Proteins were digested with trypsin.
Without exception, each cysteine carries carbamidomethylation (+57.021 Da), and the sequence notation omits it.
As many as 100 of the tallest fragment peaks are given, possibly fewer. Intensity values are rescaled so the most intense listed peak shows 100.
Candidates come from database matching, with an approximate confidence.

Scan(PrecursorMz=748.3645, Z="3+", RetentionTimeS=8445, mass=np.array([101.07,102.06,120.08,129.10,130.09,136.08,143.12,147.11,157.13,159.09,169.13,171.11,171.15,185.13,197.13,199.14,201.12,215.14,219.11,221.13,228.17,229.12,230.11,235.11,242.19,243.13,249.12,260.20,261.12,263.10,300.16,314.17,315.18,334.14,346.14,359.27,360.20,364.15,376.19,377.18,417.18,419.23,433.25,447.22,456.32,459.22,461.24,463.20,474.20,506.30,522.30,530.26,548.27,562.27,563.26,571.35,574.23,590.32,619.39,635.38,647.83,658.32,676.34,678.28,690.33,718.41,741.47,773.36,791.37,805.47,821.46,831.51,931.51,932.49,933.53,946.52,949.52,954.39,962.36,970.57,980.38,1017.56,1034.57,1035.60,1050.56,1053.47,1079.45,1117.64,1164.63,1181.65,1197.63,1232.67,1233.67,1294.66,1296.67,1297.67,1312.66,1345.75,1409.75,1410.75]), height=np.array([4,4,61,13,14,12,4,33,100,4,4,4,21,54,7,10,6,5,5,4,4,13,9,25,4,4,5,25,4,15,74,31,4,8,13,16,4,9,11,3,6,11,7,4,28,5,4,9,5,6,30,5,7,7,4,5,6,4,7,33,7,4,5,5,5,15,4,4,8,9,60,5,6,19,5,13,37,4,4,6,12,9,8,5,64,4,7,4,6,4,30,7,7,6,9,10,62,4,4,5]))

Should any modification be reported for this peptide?
No modifications to list.

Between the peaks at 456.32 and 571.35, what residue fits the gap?
The gap equals 115.03 and corresponds to aspartate (D), which has a residue mass of 115.03.

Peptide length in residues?
Number of residues: 20.

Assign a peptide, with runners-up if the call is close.
VAGDEESYEVFADLFDPVIK
How sure: 0.99

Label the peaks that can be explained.
m/z 300.16: int ADL
m/z 120.08: imm(F)
m/z 147.11: y(1)+
m/z 456.32: y(4)+
m/z 260.20: y(2)+
m/z 359.27: y(3)+
m/z 718.41: y(6)+
m/z 130.09: y(1)-NH3+
m/z 129.10: y(1)-H2O+
m/z 946.52: y(8)+
m/z 136.08: imm(Y)
m/z 980.38: b(9)+
m/z 376.19: int EVF
m/z 1017.56: y(9)+
m/z 334.14: int FAD
m/z 1079.45: b(10)+
m/z 1164.63: y(10)+
m/z 571.35: y(5)+
m/z 831.51: y(7)+
m/z 459.22: int FDPV
m/z 242.19: y(2)-H2O+
m/z 143.12: a(2)+
m/z 102.06: imm(E)
m/z 171.11: b(2)+

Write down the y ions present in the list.
y1, y2, y3, y4, y5, y6, y7, y8, y9 and y10.

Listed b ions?
b2, b9 and b10.

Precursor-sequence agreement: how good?
By calculation the m/z is 748.3633, which means an error of +1.6 ppm.

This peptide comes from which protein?
Creatine kinase S-type, mitochondrial (Ckmt2, Q6P8J7), residues 109 to 128.